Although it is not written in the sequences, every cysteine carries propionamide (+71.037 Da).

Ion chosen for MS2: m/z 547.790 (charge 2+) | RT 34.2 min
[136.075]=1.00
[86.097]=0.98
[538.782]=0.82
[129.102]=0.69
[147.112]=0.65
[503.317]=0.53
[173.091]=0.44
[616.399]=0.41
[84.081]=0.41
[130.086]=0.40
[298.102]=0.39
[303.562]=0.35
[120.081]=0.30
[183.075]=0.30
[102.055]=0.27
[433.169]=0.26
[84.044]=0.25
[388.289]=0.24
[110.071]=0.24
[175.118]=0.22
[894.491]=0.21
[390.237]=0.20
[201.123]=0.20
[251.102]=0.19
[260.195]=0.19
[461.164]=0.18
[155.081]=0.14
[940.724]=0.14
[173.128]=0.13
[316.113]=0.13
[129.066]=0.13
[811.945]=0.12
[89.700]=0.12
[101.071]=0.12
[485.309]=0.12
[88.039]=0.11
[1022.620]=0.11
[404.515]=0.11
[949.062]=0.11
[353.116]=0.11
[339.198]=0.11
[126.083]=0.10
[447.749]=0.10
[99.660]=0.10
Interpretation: EADYIDKIK - almost certain
PTMs: none
Theoretical neutral mass: 1093.5655 Da
Cleavages seen: 7 of 8
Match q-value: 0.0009
Neutral mass: 1093.565 Da
Peak assignments:
147.112,y1
260.195,y2
388.289,y3
503.317,y4
616.399,y5
390.237,y6^2
894.491,y7
447.749,y7^2
316.113,b3
129.102,y1-H2O
130.086,y1-NH3
485.309,y4-H2O
183.075,b2-H2O
298.102,b3-H2O
461.164,b4-H2O
102.055,a1
173.091,a2
538.782,precursor-H2O^2
84.044,imm E-H2O
84.081,imm K-NH3
86.097,imm L/I
88.039,imm D
136.075,imm Y

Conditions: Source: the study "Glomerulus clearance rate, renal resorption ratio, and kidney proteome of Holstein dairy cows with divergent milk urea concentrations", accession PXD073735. The biological material was derived from Bos taurus. Sample details: strain: German Holstein; material: kidney cortex and medulla; medium: total mixed ration, 15% crude protein. Enzyme used for proteolysis: trypsin. The spectra were recorded on Q Exactive HF.